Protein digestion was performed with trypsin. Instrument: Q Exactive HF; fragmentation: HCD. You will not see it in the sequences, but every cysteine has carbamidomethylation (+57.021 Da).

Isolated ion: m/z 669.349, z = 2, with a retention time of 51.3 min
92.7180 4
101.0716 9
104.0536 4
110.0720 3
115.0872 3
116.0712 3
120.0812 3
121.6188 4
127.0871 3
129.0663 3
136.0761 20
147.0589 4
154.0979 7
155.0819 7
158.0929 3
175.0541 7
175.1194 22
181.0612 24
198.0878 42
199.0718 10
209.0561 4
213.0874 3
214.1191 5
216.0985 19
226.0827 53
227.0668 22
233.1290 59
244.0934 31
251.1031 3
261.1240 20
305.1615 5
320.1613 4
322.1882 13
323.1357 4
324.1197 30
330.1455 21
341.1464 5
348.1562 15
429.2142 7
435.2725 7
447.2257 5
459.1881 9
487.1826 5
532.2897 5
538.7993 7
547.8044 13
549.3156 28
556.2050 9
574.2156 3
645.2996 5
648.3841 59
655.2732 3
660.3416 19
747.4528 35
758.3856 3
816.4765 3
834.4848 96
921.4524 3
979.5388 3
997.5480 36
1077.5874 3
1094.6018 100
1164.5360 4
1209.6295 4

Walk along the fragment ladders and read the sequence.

Precursor at m/z 669.349 and 2+, hence neutral mass 1336.683 Da.

With water plus a proton (19.018) as the starting point, the y ladder from the C-terminus reads:
y1 175.1194: +156.1016 = R
y2 322.1882: +147.0688 = F
y3 435.2725: +113.0843 = L/I
y4 549.3156: +114.0431 = N
y5 648.3841: +99.0685 = V
y6 747.4528: +99.0687 = V
y7 834.4848: +87.0320 = S
y8 997.5480: +163.0632 = Y
y9 1094.6018: +97.0538 = P
y10 1209.6295: +115.0277 = D
Interval from the last y ion to the full peptide (MH+): 128.06 = Q

Starting from a proton (1.007), the b series reads from the N-terminus:
b2 244.0934: +243.0861 = a gap (could be D + Q, or E + N, or G + W, in either order)
b3 341.1464: +97.0530 = P

The matched peptide reads QDPYSVVNIFR and has a calculated mass of 1336.678 Da. The masses do not tell L from I, so that choice is not read from the ladders.

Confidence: secure, 99%
Annotation: 101.0716 [a_1]; 120.0812 [imm F]; 136.0761 [imm Y]; 158.0929 [y_1-17]; 175.1194 [y_1]; 213.0874 [int. DP]; 214.1191 [int. VN]; 216.0985 [a_2]; 226.0827 [b_2-18]; 227.0668 [b_2-17]; 233.1290 [int. PY-28]; 244.0934 [b_2]; 251.1031 [int. YS]; 261.1240 [int. PY]; 305.1615 [y_2-17]; 322.1882 [y_2]; 323.1357 [b_3-18]; 324.1197 [b_3-17]; 330.1455 [int. PYS-18]; 341.1464 [b_3]; 348.1562 [int. PYS]; 435.2725 [y_3]; 447.2257 [int. PYSV]; 487.1826 [b_4-17]; 532.2897 [y_4-17]; 538.7993 [y_9-18^2]; 547.8044 [y_9^2]; 549.3156 [y_4]; 574.2156 [b_5-17]; 648.3841 [y_5]; 660.3416 [prec-18^2]; 747.4528 [y_6]; 816.4765 [y_7-18]; 834.4848 [y_7]; 979.5388 [y_8-18]; 997.5480 [y_8]; 1094.6018 [y_9]; 1209.6295 [y_10]